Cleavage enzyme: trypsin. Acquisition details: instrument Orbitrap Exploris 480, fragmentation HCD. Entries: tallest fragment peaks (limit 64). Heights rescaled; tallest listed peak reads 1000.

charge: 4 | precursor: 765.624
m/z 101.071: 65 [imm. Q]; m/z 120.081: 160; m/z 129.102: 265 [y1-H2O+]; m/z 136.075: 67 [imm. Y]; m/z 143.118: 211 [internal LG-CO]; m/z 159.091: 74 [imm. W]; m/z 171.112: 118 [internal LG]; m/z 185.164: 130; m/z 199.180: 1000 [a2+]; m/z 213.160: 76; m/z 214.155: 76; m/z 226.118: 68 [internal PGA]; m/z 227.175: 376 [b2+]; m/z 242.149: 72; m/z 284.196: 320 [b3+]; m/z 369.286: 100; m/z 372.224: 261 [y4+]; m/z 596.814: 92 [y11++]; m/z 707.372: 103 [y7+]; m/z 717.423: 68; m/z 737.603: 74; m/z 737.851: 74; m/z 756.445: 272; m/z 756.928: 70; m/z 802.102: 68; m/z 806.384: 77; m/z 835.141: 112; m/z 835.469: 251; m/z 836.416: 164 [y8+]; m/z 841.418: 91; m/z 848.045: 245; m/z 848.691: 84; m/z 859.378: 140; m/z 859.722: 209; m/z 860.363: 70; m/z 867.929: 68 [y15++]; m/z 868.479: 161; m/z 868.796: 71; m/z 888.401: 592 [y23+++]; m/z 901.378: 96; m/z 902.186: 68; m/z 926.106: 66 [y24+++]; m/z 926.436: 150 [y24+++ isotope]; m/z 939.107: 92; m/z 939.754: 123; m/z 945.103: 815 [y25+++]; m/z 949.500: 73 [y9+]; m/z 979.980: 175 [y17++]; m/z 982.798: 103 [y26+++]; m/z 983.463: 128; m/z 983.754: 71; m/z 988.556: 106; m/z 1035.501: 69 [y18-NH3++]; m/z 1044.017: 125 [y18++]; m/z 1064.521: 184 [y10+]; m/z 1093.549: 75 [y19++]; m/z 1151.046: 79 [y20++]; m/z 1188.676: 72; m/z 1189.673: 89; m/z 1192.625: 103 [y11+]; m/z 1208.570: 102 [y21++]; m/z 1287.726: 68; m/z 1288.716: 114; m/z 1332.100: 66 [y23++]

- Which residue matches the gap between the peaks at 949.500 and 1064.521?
  Taking the difference yields 115.021, in agreement with aspartate (D), residue mass 115.027.

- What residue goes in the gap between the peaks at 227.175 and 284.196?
  Delta = 57.021; match: glycine (G) (residue mass 57.021).

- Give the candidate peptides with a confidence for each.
  LLGLSC(cam)DDVQSHNEWIKDIEAYTPGAK
Reliability: 99%

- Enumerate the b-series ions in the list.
  b2 and b3.

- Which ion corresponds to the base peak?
  It is a2+ at m/z 199.180: the first 2 residues (LL), charge 1+, minus CO.